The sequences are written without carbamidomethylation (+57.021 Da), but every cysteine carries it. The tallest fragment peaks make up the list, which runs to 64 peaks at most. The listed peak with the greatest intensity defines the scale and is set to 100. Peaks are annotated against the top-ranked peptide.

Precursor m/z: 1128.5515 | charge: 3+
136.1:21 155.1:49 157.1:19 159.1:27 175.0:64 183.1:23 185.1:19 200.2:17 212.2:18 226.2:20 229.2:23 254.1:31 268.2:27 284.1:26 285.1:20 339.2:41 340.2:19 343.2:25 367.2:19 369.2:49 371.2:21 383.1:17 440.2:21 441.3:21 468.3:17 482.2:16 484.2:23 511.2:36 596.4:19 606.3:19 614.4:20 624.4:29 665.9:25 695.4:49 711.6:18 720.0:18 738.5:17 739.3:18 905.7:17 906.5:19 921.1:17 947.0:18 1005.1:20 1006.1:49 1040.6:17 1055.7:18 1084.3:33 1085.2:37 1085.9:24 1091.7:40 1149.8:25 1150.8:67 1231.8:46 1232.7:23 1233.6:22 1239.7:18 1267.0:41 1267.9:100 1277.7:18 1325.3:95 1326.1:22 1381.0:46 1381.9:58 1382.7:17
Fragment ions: {"175.0": "y1", "606.3": "y5", "1005.1": "y18²⁺", "1055.7": "y19²⁺", "1084.3": "y20²⁺", "1149.8": "y21²⁺", "1267.0": "y23²⁺", "1381.0": "y25²⁺", "921.1": "y25³⁺", "268.2": "b3", "367.2": "b4", "482.2": "b5", "624.4": "b7", "157.1": "y1-H2O", "183.1": "a2", "136.1": "imm(Y)"}
ID: LPGVDAALDAYMGTPTSGYDRPIFLGVGMQDR
Est. probability: 90%
Calculated mass: 3382.6326 Da | Mass error: +0.0 ppm | Share of listed intensity explained: 23% | Bonds covered: 11 of 31 | Order not fixed by the main ion series: L1-G3, L8-D9, A10-Y11, P15-V27, G28-D31

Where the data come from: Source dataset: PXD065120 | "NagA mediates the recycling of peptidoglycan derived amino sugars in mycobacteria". Species of origin: Mycolicibacterium smegmatis. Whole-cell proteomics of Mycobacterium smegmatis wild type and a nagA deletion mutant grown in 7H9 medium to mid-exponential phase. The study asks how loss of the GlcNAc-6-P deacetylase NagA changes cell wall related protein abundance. Sample details: material: whole cells; medium: Middlebrook 7H9; time: mid-exponential phase (OD600 0.8); genotype: nagA deletion mutant. Digestion of the proteins employed trypsin. The data come from Orbitrap Fusion. Fragment masses are of low resolution, good to about 0.5 m/z.